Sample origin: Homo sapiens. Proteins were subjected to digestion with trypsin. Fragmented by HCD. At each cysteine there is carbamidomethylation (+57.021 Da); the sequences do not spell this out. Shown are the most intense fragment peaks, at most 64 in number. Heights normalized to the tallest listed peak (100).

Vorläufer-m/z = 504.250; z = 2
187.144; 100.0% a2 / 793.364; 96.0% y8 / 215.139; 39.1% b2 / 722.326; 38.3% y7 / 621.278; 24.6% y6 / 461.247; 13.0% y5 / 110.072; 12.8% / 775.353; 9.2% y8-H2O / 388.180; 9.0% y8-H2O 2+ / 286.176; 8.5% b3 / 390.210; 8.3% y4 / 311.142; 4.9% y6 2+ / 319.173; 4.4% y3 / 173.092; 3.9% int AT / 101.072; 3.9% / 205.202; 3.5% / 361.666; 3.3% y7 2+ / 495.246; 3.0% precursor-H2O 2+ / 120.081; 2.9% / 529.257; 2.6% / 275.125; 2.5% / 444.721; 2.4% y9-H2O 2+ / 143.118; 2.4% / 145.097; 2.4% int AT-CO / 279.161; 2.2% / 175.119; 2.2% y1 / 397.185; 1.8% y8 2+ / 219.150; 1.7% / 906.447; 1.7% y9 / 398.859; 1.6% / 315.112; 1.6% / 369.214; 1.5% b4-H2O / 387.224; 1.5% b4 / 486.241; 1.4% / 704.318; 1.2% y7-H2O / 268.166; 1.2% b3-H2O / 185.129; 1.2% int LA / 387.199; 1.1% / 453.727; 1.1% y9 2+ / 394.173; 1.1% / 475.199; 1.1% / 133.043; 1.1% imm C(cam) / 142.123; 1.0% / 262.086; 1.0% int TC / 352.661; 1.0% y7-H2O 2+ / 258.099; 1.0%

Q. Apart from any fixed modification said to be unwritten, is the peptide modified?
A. None to report.

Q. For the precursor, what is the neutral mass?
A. 1006.485 Da, where the mass equals 2 times (m/z − 1.00728).

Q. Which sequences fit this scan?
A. TLATCAAGSR [secure, 99%]

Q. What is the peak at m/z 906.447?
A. m/z 906.447 corresponds to y9, i.e. the last 9 residues (LATCAAGSR), charge 1+.

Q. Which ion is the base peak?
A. The identity of the m/z 187.144 peak is a2: the first 2 residues (TL), charge 1+, minus CO.